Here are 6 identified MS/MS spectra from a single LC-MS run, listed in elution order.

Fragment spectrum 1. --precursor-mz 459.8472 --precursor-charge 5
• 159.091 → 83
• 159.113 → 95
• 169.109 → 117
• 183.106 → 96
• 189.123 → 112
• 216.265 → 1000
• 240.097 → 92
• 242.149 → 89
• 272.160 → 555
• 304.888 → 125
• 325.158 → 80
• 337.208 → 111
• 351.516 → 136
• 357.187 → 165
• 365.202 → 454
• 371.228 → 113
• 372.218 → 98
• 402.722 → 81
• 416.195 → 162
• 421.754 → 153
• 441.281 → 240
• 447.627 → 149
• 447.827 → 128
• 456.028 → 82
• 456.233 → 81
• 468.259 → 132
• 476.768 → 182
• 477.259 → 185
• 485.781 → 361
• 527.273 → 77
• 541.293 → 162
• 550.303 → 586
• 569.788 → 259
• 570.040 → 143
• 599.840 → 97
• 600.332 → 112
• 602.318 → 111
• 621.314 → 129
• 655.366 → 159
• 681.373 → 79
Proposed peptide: RAHPSKEQYVEQVAPPRRF
Match probability: 0.90
Modifications: none
Neutral mass: 2294.200 Da
Order not shown by the fragments: R1-H3, P4-Q8, A14-F19
Explained peaks: 183.106 [b3++], 337.208 [a3+], 365.202 [b3+], 372.218 [y6++], 421.754 [y7++], 485.781 [y8++], 541.293 [y9-H2O++], 550.303 [y9++], 599.840 [y10++], 655.366 [y5-NH3+], 681.373 [y11++]

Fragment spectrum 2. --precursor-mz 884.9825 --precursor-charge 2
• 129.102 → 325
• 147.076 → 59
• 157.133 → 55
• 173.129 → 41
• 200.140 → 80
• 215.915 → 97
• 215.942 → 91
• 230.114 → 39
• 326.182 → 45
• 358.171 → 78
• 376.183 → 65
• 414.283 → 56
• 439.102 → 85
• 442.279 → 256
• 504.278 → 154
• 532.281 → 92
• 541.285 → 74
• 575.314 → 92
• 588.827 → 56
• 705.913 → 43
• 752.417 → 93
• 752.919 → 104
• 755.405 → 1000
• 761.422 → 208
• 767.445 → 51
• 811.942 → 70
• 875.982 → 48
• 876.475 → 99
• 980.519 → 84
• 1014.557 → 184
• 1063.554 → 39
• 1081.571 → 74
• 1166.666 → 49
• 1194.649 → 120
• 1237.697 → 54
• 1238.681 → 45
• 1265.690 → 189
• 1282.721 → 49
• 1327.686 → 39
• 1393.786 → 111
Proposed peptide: SRVVPTDPQTLAKQTGA
Match probability: 0.99
Modifications: none
Neutral mass: 1767.950 Da
Order not shown by the fragments: S1-V4, P5-D7, P8-Q9, G16-A17
Explained peaks: 147.076 [y2+], 200.140 [internal AK], 230.114 [y3-H2O+], 326.182 [b3-NH3+], 358.171 [y4-H2O+], 376.183 [y4+], 414.283 [a4+], 442.279 [b4+], 504.278 [y5+], 532.281 [b10-H2O++], 541.285 [b10++], 575.314 [y6+], 588.827 [b11-H2O++], 752.417 [b14-H2O++], 752.919 [b14-NH3++], 755.405 [b7+], 761.422 [b14++], 811.942 [b15++], 875.982 [precursor-H2O++], 876.475 [precursor-NH3++], 980.519 [b9+], 1014.557 [y10+], 1063.554 [b10-H2O+], 1081.571 [b10+], 1194.649 [b11+], 1237.697 [a12+], 1265.690 [b12+], 1327.686 [y13+], 1393.786 [b13+]

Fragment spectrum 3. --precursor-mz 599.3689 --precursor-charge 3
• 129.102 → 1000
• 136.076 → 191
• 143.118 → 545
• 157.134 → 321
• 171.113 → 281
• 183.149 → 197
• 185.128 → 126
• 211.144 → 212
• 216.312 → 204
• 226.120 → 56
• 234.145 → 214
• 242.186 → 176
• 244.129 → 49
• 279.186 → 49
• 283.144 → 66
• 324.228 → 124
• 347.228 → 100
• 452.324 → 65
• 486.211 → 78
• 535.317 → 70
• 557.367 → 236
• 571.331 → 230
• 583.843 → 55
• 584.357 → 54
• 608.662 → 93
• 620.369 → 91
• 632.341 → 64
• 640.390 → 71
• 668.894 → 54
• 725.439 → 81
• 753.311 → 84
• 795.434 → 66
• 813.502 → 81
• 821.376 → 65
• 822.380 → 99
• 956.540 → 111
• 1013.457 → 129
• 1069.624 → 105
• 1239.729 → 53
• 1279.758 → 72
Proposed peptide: AVIDKEKKDVIPILKS
Match probability: 0.90
Modifications: none
Neutral mass: 1795.085 Da
Order not shown by the fragments: A1-V2, I3-I11, K15-S16
Explained peaks: 143.118 [a2+], 171.113 [b2+], 234.145 [y2+], 279.186 [y5++], 324.228 [internal IPI], 347.228 [y3+], 452.324 [internal PILK], 557.367 [y5+], 620.369 [b11++], 668.894 [b12++], 725.439 [b13++], 813.502 [y14++], 1239.729 [b11+]

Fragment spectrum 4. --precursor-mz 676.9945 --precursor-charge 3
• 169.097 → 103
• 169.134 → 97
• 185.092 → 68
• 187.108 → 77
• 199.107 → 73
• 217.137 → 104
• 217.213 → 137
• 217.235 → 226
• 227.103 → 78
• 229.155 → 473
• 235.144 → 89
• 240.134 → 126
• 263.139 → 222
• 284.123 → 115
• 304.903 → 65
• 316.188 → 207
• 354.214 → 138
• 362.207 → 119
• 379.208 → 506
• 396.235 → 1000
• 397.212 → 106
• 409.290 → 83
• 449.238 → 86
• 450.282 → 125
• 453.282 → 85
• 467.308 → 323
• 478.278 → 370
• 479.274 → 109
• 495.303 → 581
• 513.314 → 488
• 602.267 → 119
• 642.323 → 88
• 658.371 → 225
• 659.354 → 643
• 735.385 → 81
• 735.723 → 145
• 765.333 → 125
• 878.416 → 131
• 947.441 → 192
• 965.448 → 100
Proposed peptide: [-17.0265]-QQPQHYLSPEGAAEIKSY
Match probability: 0.90
Modifications: cyclisation to pyroglutamate on the N-terminus
Neutral mass: 2027.962 Da
Order not shown by the fragments: Q1-H5, P9-I15, K16-Y18
Explained peaks: 199.107 [y3++], 397.212 [y3+], 602.267 [b5+], 765.333 [b6+], 878.416 [b7+], 947.441 [b8-H2O+], 965.448 [b8+]

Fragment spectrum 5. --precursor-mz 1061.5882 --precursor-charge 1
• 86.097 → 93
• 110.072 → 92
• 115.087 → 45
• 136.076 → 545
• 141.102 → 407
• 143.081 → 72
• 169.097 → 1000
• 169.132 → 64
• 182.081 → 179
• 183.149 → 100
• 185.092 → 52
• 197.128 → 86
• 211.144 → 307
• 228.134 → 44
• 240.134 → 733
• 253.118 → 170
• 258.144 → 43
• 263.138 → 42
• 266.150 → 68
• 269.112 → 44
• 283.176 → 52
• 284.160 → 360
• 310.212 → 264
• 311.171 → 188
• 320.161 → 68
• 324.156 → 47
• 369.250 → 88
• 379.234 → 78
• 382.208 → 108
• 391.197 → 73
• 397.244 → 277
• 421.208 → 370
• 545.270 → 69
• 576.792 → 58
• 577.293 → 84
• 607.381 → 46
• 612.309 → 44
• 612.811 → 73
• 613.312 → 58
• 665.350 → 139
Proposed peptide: SPVLPLVSSY
Match probability: 0.99
Modifications: none
Neutral mass: 1060.581 Da
Order not shown by the fragments: S1-P2, P5-L6, V7-S8
Explained peaks: 86.097 [imm. L/I], 136.076 [imm. Y], 182.081 [y1+], 185.092 [b2+], 269.112 [y2+], 284.160 [b3+], 310.212 [internal PVL], 369.250 [a4+], 397.244 [b4+], 607.381 [b6+], 665.350 [y6+]

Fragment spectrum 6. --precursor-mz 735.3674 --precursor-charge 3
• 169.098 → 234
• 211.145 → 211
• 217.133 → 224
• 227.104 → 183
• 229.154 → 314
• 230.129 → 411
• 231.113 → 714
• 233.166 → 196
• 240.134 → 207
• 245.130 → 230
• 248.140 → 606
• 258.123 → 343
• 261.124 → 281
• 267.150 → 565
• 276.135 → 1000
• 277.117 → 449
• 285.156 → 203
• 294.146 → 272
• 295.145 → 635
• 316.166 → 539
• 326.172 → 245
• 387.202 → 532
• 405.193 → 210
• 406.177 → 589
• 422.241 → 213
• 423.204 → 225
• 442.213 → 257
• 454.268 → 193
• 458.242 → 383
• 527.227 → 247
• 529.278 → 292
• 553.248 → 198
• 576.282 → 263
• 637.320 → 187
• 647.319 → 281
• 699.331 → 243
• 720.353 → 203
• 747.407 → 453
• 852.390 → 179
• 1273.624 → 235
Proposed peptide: QFFFFITPYHEPEVKQF
Match probability: 0.90
Modifications: none
Neutral mass: 2203.080 Da
Order not shown by the fragments: Q1-F2, F4-T7, P8-E11, P12-V14, Q16-F17
Explained peaks: 227.104 [internal EP], 248.140 [a2+], 258.123 [b2-H2O+], 261.124 [internal PY], 267.150 [internal FF-CO], 276.135 [b2+], 277.117 [y2-NH3+], 294.146 [y2+], 295.145 [internal FF], 326.172 [internal PEV], 405.193 [b3-H2O+], 406.177 [b3-NH3+], 422.241 [y3+], 423.204 [b3+], 442.213 [internal FFF], 454.268 [internal PEVK], 527.227 [internal PYHE], 553.248 [b4-NH3+], 637.320 [y10++], 699.331 [b5-H2O+], 747.407 [y6+], 1273.624 [y10+]

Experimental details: Species: Hermetia illucens. The study looks for antimicrobial peptides that black soldier fly larvae make when challenged with the sulfate-reducing bacterium Desulfovibrio vulgaris. Fifth-instar larvae injected with D. vulgaris were compared with untreated control larvae by peptidomics, and upregulated peptides were screened as antimicrobial candidates. Sample conditions: material: whole larvae; time: fifth-instar larvae, 24 h after challenge; treatment: untreated control; extract: 8 M urea lysate, ultrafiltration filtrate (peptides). The analysis was done without digesting the sample with a protease. Spectra were recorded on Q Exactive HF-X using HCD fragmentation.